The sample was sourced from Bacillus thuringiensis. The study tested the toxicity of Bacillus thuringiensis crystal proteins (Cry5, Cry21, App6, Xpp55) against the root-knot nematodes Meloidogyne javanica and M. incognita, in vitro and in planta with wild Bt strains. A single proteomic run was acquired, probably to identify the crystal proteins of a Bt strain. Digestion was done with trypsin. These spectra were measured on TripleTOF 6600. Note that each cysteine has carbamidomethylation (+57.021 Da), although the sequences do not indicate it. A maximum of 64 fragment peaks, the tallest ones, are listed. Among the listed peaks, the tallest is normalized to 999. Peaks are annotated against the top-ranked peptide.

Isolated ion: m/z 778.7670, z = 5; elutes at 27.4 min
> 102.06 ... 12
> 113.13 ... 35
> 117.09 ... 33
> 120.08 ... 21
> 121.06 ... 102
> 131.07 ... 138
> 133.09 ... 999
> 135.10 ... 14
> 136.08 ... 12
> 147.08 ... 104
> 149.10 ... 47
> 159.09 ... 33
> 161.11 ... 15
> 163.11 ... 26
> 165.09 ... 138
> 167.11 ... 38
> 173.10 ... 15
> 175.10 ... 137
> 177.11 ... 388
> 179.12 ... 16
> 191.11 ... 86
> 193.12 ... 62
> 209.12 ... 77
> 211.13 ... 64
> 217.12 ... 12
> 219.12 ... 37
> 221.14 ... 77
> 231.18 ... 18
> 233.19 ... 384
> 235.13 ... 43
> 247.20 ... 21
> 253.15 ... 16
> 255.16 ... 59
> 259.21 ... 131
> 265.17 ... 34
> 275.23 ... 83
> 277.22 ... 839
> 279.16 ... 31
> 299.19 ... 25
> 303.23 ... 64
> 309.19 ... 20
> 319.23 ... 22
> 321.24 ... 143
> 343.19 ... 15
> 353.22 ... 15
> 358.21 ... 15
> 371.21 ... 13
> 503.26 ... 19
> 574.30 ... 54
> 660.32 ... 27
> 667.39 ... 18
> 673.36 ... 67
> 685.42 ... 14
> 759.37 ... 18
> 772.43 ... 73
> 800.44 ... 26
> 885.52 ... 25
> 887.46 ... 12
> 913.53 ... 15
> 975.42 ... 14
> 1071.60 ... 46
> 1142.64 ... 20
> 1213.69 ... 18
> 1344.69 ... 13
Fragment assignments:
503.26	y4
574.30	y5 +A
673.36	y6 +V
772.43	y7 +V
885.52	y8 +L
1071.60	y9 +W
1142.64	y10 +A
1344.69	y12 +SD
660.32	b6
759.37	b7 +V
887.46	b8 +Q
102.06	imm(E)
159.09	imm(W)
Possible peptides: {"TTSLQEVQDSDDADEIQIELEDASDAWLVVAQEAR": "fairly confident, 90%"}
Chemical formula: C163H257N43O67 | Calculated mass: 3888.8025 Da | Intensity explained: 8% | Bonds covered: 11 of 34 | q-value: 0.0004 | Observed mass: 3888.799 Da | Residues whose order the peaks leave open: T1-E6, D9-A23, S24-D25, Q32-R35